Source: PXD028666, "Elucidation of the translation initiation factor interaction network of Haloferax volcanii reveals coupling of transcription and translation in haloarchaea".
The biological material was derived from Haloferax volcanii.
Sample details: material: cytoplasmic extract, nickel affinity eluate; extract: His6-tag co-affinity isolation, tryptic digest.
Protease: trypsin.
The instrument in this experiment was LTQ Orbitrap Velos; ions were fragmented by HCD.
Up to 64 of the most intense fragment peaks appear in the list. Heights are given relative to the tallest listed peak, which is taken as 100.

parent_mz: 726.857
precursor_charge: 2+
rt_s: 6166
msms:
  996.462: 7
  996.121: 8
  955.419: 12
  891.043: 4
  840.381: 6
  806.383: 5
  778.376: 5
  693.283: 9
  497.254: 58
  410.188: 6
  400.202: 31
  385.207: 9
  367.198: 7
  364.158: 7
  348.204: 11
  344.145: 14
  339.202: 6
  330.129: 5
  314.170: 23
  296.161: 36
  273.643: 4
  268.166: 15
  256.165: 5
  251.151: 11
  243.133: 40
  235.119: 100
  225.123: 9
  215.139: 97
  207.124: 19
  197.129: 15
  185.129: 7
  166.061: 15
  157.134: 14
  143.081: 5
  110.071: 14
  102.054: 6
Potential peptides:
  ELAAIDDVEPHLM: 99%
Monoisotopic mass: 1451.6966 Da; Share of listed intensity explained: 85%; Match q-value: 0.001; Measured neutral mass: 1451.699 Da; Peptide ends: one end was not made by the enzyme
Annotated peaks:
  102.05 a_1+
  110.07 H immonium
  143.08 internal-AA
  157.13 internal-LA-CO
  185.13 internal-LA
  207.12 internal-PH-CO
  215.14 a_2+
  225.12 b_2-H2O+
  235.12 internal-PH
  243.13 b_2+
  251.15 internal-HL
  256.17 internal-LAA
  296.16 b_3-H2O+
  314.17 b_3+
  330.13 internal-DDV
  344.15 internal-IDD
  348.20 internal-PHL
  364.16 internal-EPH
  367.20 b_4-H2O+
  385.21 b_4+
  400.20 y_3+
  497.25 y_4+
  840.38 y_7+
  955.42 y_8+